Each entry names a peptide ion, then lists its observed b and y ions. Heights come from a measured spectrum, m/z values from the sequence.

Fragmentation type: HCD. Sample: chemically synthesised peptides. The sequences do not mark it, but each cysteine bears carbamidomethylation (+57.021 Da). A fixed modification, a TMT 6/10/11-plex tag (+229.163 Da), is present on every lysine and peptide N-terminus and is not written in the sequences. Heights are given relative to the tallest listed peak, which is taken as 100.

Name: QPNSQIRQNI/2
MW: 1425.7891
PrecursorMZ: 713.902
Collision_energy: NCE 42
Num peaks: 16
132.10 2 y1
358.23 100 b1
455.28 3 b2
527.30 9 b7^2
530.30 6 y4
569.32 13 b3
591.33 4 b8^2
643.39 3 y5
648.35 5 b9^2
656.36 11 b4
771.45 4 y6
784.42 32 b5
858.48 6 y7
897.50 9 b6
972.52 8 y8
1069.57 67 y9

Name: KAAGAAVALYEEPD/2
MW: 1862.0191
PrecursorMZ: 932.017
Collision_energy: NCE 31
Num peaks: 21
134.04 5 y1
231.10 56 y2
360.14 3 y3
514.34 31 b7^2
549.86 100 b8^2
587.43 4 b1
606.40 84 b9^2
658.47 2 b2
687.93 25 b10^2
729.50 2 b3
752.45 45 b11^2
786.52 1 b4
816.97 40 b12^2
857.56 4 b5
928.60 6 b6
1027.67 10 b7
1098.70 11 b8
1211.79 10 b9
1374.85 4 b10
1503.89 4 b11
1632.94 5 b12

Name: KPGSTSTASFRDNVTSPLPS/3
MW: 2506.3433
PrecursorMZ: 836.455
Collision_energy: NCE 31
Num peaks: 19
203.10 100 y2
294.22 4 b1^2
413.24 3 y4
414.77 1 b4^2
465.29 1 b5^2
500.27 2 y5
508.81 3 b6^2
559.33 2 b7^2
587.43 13 b1
594.85 2 b8^2
638.37 1 b9^2
789.95 2 b11^2
847.47 4 b12^2
904.49 2 b13^2
954.02 5 b14^2
1004.55 8 b15^2
1048.06 28 b16^2
1096.59 4 b17^2
1153.13 56 b18^2

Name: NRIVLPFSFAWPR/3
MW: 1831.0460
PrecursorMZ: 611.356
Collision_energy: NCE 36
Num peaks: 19
175.12 37 y1
250.66 28 b2^2
272.17 40 y2
356.74 61 b4^2
413.28 44 b5^2
458.25 19 y3
461.81 29 b6^2
504.26 15 y8^2
529.29 26 y4
535.34 35 b7^2
578.86 53 b8^2
652.39 54 b9^2
676.36 17 y5
687.91 100 b10^2
763.39 63 y6
825.55 28 b5
910.46 39 y7
1007.51 84 y8
1120.59 21 y9

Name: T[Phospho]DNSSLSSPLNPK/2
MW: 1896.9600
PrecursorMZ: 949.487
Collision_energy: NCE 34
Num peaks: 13
376.28 17 y1
411.18 8 b1
473.33 100 y2
526.21 7 b2
587.37 17 y3
640.25 4 b3
700.46 2 y4
797.51 21 y5
884.54 8 y6
971.57 8 y7
1084.66 3 y8
1258.72 2 y10
1372.76 3 y11

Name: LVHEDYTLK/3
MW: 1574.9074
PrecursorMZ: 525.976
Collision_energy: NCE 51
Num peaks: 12
290.19 15 b3^2
343.25 99 b1
354.72 5 b4^2
376.28 30 y1
412.23 10 b5^2
442.32 100 b2
489.36 15 y2
579.38 10 b3
590.41 7 y3
708.42 1 b4
753.47 2 y4
823.45 2 b5

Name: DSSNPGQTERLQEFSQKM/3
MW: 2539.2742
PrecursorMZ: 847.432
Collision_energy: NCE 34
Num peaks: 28
345.20 61 b1
432.23 24 b2
507.32 22 y2
519.26 29 b3
633.30 100 b4
635.37 10 y3
651.32 15 b10^2
698.38 20 y9^2
722.41 24 y4
730.36 6 b5
762.91 4 y10^2
771.89 5 b12^2
787.38 16 b6
813.43 3 y11^2
836.41 16 b13^2
869.48 23 y5
877.46 3 y12^2
915.44 17 b7
953.46 8 b15^2
954.50 30 y14^2
998.52 15 y6
1011.52 7 y15^2
1017.49 7 b16^2
1055.03 4 y16^2
1098.55 23 y17^2
1126.58 17 y7
1145.53 7 b9
1239.66 10 y8